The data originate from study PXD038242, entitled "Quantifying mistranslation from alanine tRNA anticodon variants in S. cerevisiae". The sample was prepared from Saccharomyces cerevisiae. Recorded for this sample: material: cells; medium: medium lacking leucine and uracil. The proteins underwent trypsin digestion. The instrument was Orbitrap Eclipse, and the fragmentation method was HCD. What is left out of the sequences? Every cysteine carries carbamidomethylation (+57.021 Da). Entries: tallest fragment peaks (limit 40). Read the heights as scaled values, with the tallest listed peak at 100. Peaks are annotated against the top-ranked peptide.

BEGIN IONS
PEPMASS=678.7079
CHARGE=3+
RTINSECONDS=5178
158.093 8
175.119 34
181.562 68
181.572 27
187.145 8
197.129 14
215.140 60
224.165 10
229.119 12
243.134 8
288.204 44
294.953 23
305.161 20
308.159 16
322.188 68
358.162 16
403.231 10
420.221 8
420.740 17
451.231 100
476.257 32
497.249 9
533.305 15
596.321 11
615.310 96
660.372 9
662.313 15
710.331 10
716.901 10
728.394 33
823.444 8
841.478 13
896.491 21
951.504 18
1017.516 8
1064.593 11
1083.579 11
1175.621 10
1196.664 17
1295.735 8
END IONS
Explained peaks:
mz,ion
158.093,y(1)-NH3
175.119,y(1)
215.140,a(2)
229.119,internal-DI
243.134,b(2)
288.204,y(2)
308.159,y(5)++
403.231,y(3)
497.249,internal-PYVH
596.321,internal-PYVHV
615.310,y(5)
716.901,y(12)++
728.394,y(6)
841.478,y(7)
896.491,y(15)++
1083.579,y(9)
1175.621,b(10)-H2O
1196.664,y(10)
1295.735,y(11)
Candidate peptides:
1. EIPYVHVLNQLLPDDIR (confidence 99%)
PTMs: none
Calculated monoisotopic mass: 2033.0946 Da
Explained intensity: 46%
Backbone bonds with an ion: 11 of 16
From protein: tRNA pseudouridine(38/39) synthase (DEG1, P31115)
Position in protein: 183-199
Protein's organism: Saccharomyces cerevisiae
Neutral mass: 2033.102 Da